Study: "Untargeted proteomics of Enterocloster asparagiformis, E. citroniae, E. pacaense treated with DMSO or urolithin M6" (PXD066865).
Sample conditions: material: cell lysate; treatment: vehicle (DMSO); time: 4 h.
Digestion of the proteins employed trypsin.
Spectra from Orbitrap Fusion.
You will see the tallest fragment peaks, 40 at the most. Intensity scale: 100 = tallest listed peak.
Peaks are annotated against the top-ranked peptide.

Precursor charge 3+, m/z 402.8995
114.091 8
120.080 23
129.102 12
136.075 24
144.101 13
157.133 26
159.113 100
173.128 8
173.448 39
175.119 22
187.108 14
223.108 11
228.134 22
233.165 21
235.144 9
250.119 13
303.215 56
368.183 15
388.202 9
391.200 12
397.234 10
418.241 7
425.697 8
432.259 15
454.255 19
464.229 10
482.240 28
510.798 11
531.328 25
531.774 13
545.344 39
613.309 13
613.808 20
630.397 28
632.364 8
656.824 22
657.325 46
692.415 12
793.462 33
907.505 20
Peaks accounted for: 175.119 = y1 +R, 303.215 = y2 +K, 418.241 = y3 +D, 531.328 = y4 +L, 630.397 = y5 +V, 793.462 = y6 +Y, 397.234 = y6++, 907.505 = y7 +N, 454.255 = y7++, 510.798 = y8++ +I, 187.108 = b2 +SV, 159.113 = a2, 228.134 = int. IN, 391.200 = int. INY, 136.075 = imm Y
Putative peptide: SVINYVLDKR
Probability: 99%
Formula: C54H91N15O16
Error: -0.1 ppm
Protein match: Oxidoreductase NAD-binding domain protein (CLOSTASPAR_01222, C0CW68)
Organism: [Clostridium] asparagiforme
Measured neutral mass: 1205.677 Da
Order taken from the database: S1-V2